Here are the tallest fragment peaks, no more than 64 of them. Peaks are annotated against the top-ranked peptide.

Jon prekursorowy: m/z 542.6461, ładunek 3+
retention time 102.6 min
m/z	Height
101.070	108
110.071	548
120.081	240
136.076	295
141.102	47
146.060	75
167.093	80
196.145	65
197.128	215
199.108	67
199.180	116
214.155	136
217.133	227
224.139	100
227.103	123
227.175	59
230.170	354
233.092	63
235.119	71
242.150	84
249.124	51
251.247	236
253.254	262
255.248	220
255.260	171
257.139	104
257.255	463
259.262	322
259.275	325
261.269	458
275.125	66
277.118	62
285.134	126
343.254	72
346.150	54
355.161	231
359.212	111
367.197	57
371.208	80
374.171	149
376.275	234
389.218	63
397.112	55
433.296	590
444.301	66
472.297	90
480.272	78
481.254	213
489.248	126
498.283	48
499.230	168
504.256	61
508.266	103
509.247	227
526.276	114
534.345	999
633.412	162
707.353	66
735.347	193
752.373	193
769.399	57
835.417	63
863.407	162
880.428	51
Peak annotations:
* 376.275 = y1
* 433.296 = y2
* 534.345 = y3
* 633.412 = y4
* 242.150 = b2
* 389.218 = b3
* 526.276 = b4
* 752.373 = b6
* 880.428 = b7
* 224.139 = b2-H2O
* 371.208 = b3-H2O
* 508.266 = b4-H2O
* 509.247 = b4-NH3
* 735.347 = b6-NH3
* 863.407 = b7-NH3
* 101.070 = a1
* 214.155 = a2
* 498.283 = a4
* 199.108 = internal-PE-CO
* 227.103 = internal-PE
* 235.119 = internal-HP
* 257.139 = internal-FH-CO
* 285.134 = internal-FH
* 355.161 = internal-PEQ
* 110.071 = Imm-H
* 120.081 = Imm-F
* 230.170 = whole tag
Candidates:
#1 QLFHPEQLVTGK(tmt) 0.99
Bonds covered: 9 of 11 | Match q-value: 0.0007 | Observed mass: 1624.916 Da

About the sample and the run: The specimen is from Mytilus galloprovincialis. Sample conditions: run type: fraction series; material: hemocytes; tmt mix: 5 control and 5 Vibrio splendidus infected pools; fraction: high pH fraction 5. Digestion enzyme: trypsin. Measurements were performed with LTQ Orbitrap Elite as the instrument.